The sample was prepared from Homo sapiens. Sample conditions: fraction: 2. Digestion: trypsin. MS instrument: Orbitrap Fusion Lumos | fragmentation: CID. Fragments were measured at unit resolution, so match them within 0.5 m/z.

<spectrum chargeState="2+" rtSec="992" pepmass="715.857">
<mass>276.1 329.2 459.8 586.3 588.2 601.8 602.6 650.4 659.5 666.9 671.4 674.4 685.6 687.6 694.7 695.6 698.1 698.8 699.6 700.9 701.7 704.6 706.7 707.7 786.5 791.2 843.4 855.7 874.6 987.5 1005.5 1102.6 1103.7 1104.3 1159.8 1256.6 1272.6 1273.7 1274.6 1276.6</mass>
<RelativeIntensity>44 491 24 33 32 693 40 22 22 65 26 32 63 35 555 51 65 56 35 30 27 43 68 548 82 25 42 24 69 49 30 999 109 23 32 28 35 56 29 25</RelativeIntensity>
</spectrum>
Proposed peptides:
- [+42.0106]-ADK[+229.1629]EAGGSDGPR, 0.99
Stretches of unproven order: E4-A5, G7-S8, G10-P11
Ion assignments: y3 329.2; y6 588.2; y10 2+ 601.8; y11 2+ 659.5; b3 586.3; b5 786.5; b6 843.4; b8 987.5; b9 1102.6; b11 1256.6; y11-H2O 2+ 650.4; parent-NH3 2+ 707.7; b9 iso1 1103.7